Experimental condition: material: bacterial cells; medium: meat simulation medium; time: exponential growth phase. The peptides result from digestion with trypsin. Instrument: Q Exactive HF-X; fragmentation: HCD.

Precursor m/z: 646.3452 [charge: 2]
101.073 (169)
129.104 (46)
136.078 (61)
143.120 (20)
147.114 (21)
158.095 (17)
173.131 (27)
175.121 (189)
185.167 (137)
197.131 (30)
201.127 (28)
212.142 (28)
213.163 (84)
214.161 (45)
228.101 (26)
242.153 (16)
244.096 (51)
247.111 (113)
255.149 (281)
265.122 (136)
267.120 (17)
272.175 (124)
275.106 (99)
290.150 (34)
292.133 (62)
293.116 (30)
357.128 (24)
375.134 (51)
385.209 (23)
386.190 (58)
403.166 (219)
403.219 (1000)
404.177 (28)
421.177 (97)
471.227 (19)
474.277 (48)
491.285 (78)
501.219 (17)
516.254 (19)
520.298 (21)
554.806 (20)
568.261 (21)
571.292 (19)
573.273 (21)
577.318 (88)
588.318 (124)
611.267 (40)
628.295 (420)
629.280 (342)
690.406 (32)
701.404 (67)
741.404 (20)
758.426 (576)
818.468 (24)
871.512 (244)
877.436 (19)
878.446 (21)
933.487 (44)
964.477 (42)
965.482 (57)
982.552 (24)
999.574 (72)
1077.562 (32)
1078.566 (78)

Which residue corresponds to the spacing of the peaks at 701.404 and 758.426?
They sit 57.022 apart, and that matches glycine (G) (residue mass 57.021).

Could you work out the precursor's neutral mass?
By the relation M = (m/z − 1.00728) × 2, M is 1290.676 Da.

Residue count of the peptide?
A total of 11 residues.

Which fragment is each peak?
175.121 is y1, 290.150 is y2, 474.277 is y4, 588.318 is y5, 701.404 is y6, 758.426 is y7, 871.512 is y8, 999.574 is y9, 293.116 is b2, 421.177 is b3, 158.095 is y1-NH3, 571.292 is y5-NH3, 741.404 is y7-NH3, 982.552 is y9-NH3, 491.285 is y9-H2O++, 275.106 is b2-H2O, 403.166 is b3-H2O, 516.254 is b4-H2O, 573.273 is b5-H2O, 265.122 is a2, 101.073 is imm. Q, 136.078 is imm. Y

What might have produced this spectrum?
EYQIGLNAIDR
Estimated probability: 99%

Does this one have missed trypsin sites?
No missed cleavages.

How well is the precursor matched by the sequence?
We calculate m/z 646.3357, so the error is +14.7 ppm.

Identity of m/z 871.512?
The annotation at m/z 871.512 is y8, which stands for the last 8 residues (IGLNAIDR), charge 1+.